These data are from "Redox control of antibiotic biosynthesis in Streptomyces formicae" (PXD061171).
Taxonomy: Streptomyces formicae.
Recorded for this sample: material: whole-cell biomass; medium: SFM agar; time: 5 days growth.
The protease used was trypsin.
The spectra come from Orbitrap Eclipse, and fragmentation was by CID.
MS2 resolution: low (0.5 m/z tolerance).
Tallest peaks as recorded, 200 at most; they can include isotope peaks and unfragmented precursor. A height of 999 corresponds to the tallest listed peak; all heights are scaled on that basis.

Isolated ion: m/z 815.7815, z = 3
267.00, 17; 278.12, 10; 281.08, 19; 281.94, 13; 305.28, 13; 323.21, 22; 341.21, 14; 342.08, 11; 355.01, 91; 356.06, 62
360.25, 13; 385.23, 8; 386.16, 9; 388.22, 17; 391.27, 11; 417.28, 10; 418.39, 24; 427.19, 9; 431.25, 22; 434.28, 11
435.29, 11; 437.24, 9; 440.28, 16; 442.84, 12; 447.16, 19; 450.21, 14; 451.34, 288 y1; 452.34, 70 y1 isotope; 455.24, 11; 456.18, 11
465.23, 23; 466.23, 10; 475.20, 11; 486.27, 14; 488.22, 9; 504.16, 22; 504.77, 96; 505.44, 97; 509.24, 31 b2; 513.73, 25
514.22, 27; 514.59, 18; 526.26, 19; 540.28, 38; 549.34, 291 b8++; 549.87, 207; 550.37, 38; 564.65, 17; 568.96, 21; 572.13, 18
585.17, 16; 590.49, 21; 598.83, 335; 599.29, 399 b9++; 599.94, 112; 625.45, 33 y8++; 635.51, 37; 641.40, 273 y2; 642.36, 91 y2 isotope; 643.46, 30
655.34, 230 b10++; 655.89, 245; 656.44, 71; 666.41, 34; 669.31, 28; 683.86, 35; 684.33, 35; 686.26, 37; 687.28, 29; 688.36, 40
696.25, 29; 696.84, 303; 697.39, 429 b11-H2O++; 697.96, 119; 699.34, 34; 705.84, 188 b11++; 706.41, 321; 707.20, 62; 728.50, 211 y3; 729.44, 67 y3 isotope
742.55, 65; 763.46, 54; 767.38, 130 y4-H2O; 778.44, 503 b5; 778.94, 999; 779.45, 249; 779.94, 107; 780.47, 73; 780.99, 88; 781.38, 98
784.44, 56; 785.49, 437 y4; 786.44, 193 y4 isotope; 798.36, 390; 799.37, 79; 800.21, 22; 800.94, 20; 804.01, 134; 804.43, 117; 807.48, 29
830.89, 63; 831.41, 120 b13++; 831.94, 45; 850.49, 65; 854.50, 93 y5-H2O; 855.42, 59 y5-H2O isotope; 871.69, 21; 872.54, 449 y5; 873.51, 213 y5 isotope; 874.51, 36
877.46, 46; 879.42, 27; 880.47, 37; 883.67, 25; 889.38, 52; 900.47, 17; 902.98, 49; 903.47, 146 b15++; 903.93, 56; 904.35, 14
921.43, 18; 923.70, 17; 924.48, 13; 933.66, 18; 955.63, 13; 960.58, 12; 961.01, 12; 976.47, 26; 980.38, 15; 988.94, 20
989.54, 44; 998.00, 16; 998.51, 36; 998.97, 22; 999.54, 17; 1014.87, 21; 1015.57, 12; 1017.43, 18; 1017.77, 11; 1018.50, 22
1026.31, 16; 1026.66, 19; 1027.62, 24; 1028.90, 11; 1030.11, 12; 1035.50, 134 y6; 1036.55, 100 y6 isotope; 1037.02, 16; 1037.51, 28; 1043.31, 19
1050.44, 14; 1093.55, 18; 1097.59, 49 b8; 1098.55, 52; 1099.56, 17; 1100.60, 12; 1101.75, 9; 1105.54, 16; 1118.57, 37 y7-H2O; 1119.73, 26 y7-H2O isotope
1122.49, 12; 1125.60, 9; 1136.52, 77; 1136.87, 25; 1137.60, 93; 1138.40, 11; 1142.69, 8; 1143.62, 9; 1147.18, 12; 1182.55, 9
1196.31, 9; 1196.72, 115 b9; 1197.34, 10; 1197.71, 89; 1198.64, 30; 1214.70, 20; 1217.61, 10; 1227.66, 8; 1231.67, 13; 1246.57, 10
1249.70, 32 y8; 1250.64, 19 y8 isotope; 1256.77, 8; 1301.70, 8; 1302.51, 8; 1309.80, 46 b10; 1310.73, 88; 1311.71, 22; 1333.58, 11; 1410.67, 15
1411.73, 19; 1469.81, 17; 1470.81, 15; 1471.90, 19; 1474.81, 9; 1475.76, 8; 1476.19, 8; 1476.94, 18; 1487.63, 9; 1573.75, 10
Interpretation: (tmtpro)-GFPTATFAVLTYSGSW(kyn)K(tmtpro)
Match confidence: fairly confident, 90%
Molecular formula: C103[13C]14H175N21[15N]4O31; Precursor error: -0.4 ppm; Species: Streptomyces formicae; Measured neutral mass: 2444.323 Da